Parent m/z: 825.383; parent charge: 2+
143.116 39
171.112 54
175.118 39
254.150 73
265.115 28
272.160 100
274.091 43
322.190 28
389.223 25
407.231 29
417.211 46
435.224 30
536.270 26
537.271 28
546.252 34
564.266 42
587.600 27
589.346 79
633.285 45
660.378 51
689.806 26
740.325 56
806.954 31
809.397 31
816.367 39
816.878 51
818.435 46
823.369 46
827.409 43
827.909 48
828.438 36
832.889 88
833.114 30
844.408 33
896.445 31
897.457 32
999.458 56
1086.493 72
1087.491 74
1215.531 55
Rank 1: GLTYESCTTDGSLFR (99%)
Calculated monoisotopic mass: 1648.7403 Da
Taxon: Equus caballus
Precursor neutral mass: 1648.751 Da
Residues the ladder does not order: G1-L2, T8-L13
Ions assigned: 143.116 -> a2, 171.112 -> b2, 175.118 -> y1, 254.150 -> b3-H2O, 272.160 -> b3, 322.190 -> y2, 407.231 -> a4, 417.211 -> b4-H2O, 435.224 -> b4, 536.270 -> a5, 546.252 -> b5-H2O, 564.266 -> b5, 633.285 -> b6-H2O, 689.806 -> y12^2+, 740.325 -> y13^2+, 816.367 -> precursor-H2O^2+, 896.445 -> y8, 999.458 -> y9, 1086.493 -> y10, 1087.491 -> y10 isotope, 1215.531 -> y11

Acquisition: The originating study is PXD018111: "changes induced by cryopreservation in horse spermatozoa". This one is from Equus caballus. Conditions of this sample: material: spermatozoa; method: UHPLC-Q-TOF MS/MS, positive mode. Proteolysis was carried out with trypsin. Precursors were fragmented using CID.